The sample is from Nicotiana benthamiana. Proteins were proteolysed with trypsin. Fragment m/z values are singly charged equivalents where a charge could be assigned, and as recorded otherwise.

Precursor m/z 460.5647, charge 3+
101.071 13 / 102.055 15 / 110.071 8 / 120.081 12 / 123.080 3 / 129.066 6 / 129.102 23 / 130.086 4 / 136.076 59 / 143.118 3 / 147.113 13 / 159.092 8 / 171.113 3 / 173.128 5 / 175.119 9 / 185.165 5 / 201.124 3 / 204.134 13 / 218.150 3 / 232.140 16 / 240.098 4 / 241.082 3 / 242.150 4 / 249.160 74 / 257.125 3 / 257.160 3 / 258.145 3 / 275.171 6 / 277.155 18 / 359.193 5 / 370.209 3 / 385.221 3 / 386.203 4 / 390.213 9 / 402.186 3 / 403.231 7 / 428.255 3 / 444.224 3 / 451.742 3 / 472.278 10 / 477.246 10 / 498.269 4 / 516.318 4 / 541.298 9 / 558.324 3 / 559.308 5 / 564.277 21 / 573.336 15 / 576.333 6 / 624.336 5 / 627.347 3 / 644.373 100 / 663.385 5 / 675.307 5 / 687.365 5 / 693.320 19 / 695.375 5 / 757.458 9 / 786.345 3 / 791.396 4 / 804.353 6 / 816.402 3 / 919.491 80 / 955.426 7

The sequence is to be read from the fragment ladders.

Since the precursor at m/z 460.5647 has charge 3+, its neutral mass is 1378.672 Da.

y series, read from the C-terminus, starting from water plus a proton (19.018):
y1 147.113: +128.095 = K
y2 204.134: +57.021 = G
y3 390.213: +186.079 = W
y4 477.246: +87.033 = S
y5 564.277: +87.031 = S
y6 693.320: +129.043 = E
Mass difference, last y ion to MH+: 686.36 = a gap of unknown composition

b series read N-terminus first; origin at a proton (1.007):
b ion 359.193: +358.186 = a gap of unknown composition
b ion 472.278: +113.085 = L/I
b ion 559.308: +87.030 = S
b ion 687.365: +128.057 = Q
b ion 816.402: +129.037 = E

Combined: (358.186 Da)LSQESSWGK. These steps give only the mass of each gap. L stands for leucine or isoleucine, which have the same mass.

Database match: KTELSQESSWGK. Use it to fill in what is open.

The gap of 358.186 is KTE, calculated 358.185.
Peptide mass: 1378.673 Da (calculated).

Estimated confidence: 99%
Matched peaks:
m/z 147.113: y1
m/z 204.134: y2
m/z 390.213: y3
m/z 477.246: y4
m/z 564.277: y5
m/z 693.320: y6
m/z 359.193: b3
m/z 472.278: b4
m/z 559.308: b5
m/z 687.365: b6
m/z 816.402: b7
m/z 129.102: y1-H2O
m/z 130.086: y1-NH3
m/z 675.307: y6-H2O
m/z 804.353: y7-NH3
m/z 402.186: y7-H2O++
m/z 541.298: b5-H2O
m/z 101.071: imm Q
m/z 102.055: imm E
m/z 159.092: imm W